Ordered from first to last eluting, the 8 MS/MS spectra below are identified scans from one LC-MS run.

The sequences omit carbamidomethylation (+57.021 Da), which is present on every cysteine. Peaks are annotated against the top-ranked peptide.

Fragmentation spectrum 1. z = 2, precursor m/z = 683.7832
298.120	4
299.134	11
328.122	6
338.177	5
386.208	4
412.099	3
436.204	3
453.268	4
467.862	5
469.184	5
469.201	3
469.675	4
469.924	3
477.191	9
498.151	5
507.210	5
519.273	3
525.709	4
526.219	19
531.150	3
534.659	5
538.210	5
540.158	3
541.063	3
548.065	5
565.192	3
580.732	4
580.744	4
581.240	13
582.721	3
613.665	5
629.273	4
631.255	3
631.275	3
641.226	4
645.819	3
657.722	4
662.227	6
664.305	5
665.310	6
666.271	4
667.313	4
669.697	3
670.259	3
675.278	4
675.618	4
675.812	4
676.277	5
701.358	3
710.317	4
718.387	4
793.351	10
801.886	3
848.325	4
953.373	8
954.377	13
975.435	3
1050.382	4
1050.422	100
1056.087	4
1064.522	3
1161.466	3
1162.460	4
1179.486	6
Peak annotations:
1050.422 → y7
581.240 → y8-NH3++
299.134 → b3-H2O
793.351 → y5
477.191 → y6++
953.373 → y6
338.177 → y2
664.305 → y4
580.744 → y8-H2O++
525.709 → y7++
675.278 → precursor-NH3++
1162.460 → y8-NH3 M+1
848.325 → b7-H2O
631.275 → y9-H2O++
1161.466 → y8-NH3
Proposed sequence: STQPCEYYYR (99%)
Modified residues: only the fixed ones | Monoisotopic mass: 1365.5660 Da | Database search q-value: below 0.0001

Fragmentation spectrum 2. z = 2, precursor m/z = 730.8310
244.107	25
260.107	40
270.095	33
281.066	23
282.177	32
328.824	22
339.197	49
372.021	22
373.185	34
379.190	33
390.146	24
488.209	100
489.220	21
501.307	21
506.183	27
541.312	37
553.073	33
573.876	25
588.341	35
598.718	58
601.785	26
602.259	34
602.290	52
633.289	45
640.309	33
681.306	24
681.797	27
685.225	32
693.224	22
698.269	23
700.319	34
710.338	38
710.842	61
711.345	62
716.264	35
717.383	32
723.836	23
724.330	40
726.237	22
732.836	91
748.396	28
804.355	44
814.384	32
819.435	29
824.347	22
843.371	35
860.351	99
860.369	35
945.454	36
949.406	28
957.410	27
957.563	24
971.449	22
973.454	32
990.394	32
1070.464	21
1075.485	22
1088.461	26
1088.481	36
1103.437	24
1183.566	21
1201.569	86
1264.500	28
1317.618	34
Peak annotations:
488.209 → b4
1201.569 → y11
260.107 → b2
1088.481 → y10
860.369 → b8
373.185 → b3
640.309 → b6-H2O
973.454 → y9
681.306 → y12++
1070.464 → y10-H2O
1183.566 → y11-H2O
Proposed sequence: VCIDLGSDSEHTK (90%)
Modified residues: only the fixed ones | Monoisotopic mass: 1459.6613 Da | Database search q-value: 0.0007

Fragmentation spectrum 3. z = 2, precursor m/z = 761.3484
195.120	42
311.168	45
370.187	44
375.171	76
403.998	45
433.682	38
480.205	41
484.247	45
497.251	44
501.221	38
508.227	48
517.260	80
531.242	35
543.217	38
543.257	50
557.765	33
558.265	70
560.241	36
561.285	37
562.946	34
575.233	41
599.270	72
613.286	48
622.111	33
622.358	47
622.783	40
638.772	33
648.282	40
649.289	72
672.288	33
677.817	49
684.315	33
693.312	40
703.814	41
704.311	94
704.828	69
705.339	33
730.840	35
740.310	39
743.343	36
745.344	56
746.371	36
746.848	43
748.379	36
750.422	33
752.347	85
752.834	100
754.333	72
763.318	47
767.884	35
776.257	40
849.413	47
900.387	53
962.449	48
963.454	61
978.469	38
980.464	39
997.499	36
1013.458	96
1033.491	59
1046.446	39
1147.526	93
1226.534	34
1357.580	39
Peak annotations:
752.834 → precursor-NH3++
1147.526 → y10
752.347 → precursor-H2O++
517.260 → y9++
375.171 → b3
1033.491 → y9
962.449 → y8
311.168 → b3-CH4SO
484.247 → y4
1357.580 → b12-H2O
543.217 → b5-NH3
560.241 → b5
746.371 → y6
638.772 → y11-H2O++
Proposed sequence: NIM(ox)NATDYVEHAK (90%)
Modified residues: oxidation on M3 | Monoisotopic mass: 1520.6929 Da | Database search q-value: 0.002

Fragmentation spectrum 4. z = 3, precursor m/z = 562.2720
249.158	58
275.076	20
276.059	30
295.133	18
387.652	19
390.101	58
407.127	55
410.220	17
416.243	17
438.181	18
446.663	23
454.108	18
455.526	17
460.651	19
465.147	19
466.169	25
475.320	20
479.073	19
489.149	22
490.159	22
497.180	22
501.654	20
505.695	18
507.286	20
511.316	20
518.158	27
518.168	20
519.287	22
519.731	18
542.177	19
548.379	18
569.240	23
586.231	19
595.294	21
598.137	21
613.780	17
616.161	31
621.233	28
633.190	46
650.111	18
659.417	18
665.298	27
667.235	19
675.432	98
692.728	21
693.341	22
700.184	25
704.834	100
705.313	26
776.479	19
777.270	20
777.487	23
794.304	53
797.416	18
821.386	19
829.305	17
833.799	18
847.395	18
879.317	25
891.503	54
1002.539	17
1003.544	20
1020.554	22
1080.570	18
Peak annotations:
704.834 → y12++
675.432 → y6
390.101 → int(CDN)
249.158 → a2
891.503 → y8
794.304 → b6
518.158 → int(CDNQ)
475.320 → y4
1003.544 → y9-NH3 M+1
776.479 → y7
416.243 → int(ISSK)
1002.539 → y9-NH3
Proposed sequence: YICDNQDTISSKLK (90%)
Modified residues: only the fixed ones | Monoisotopic mass: 1683.8138 Da | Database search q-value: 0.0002

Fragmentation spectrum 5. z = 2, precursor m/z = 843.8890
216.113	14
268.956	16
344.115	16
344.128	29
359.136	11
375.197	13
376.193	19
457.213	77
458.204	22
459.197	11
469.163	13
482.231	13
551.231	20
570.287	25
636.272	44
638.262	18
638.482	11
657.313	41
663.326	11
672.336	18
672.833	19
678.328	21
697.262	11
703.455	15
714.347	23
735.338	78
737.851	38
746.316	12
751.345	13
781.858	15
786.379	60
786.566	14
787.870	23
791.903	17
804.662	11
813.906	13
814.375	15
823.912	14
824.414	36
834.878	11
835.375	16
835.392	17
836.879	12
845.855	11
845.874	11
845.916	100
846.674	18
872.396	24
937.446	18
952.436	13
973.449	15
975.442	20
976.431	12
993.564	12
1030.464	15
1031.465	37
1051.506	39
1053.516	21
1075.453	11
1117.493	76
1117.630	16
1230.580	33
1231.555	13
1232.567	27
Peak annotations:
735.338 → y7
457.213 → b4
1117.493 → y11
786.379 → y15++
636.272 → y6
657.313 → b6
1051.506 → b10
737.851 → y14++
1230.580 → y12
344.128 → b3
570.287 → b5
872.396 → y8
714.347 → b7
672.833 → y13++ M+1
376.193 → y4
672.336 → y13++
835.392 → precursor-NH3++
835.375 → precursor-H2O++ M+1
973.449 → y9
1030.464 → y10
952.436 → b9
663.326 → y13-H2O++
834.878 → precursor-H2O++
Proposed sequence: DPMLLSGTHVMEGSGR (99%)
Modified residues: none | Monoisotopic mass: 1685.7865 Da | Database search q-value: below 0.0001

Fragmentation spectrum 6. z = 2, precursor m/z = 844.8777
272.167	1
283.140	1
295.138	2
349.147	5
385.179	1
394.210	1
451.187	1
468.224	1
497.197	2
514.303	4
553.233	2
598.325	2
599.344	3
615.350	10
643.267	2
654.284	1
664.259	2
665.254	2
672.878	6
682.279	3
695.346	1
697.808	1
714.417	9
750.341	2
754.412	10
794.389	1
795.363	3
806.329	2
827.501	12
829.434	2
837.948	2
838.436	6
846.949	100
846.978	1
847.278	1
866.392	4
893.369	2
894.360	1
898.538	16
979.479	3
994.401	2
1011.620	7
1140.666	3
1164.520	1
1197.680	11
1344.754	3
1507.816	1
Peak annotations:
643.267 → y6
295.138 → b2
994.401 → y9
806.329 → y7
893.369 → y8
1164.520 → y11
697.808 → y13++
394.210 → b3
695.346 → b6
Proposed sequence: FFVMGITSYGHGCGR (90%)
Modified residues: only the fixed ones | Monoisotopic mass: 1687.7599 Da | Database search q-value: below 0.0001

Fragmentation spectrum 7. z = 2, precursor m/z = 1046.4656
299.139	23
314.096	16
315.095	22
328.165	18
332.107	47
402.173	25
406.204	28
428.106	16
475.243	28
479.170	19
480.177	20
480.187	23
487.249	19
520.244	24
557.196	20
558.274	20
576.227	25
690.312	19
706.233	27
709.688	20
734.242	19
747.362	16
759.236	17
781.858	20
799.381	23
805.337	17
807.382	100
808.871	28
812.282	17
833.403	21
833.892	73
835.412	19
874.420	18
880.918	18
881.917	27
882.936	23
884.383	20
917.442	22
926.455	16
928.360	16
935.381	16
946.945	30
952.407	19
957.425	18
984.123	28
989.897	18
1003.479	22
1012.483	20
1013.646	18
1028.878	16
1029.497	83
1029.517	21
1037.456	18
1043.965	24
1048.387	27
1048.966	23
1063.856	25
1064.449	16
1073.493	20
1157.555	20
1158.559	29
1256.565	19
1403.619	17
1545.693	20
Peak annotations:
807.382 → y14++
332.107 → b3
406.204 → y3
576.227 → b5
520.244 → y4
1029.517 → y9
1012.483 → y9-NH3
1157.555 → y10
487.249 → int(EFPI)
479.170 → b4
1037.456 → precursor-H2O++
880.918 → y15++
1403.619 → y12
747.362 → y6
935.381 → b8
314.096 → b3-H2O
Proposed sequence: DSEFPIDMQPNANLNVCK (90%)
Modified residues: only the fixed ones | Monoisotopic mass: 2090.9401 Da | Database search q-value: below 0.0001

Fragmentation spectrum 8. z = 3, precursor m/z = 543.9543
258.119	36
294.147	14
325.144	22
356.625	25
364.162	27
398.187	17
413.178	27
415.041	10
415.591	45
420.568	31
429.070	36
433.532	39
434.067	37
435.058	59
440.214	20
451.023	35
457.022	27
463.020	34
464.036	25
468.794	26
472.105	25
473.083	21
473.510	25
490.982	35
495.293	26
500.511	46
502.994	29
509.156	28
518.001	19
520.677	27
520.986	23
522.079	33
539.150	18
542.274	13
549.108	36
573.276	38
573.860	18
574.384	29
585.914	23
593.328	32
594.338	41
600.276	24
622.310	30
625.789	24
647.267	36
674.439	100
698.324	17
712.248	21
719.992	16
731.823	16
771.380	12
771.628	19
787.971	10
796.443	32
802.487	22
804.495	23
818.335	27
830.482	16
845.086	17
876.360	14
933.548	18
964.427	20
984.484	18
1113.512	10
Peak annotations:
674.439 → y6
258.119 → b2
600.276 → b6
933.548 → y8
Proposed sequence: WAPSASPMQTLSIIK (90%)
Modified residues: none | Monoisotopic mass: 1628.8596 Da | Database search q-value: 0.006

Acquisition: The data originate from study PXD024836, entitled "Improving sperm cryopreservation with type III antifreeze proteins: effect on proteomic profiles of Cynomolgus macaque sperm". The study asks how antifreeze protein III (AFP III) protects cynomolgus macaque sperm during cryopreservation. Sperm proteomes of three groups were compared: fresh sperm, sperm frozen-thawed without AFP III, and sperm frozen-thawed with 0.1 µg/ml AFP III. Proteolytic enzyme: trypsin. Instrument for these spectra: timsTOF Pro.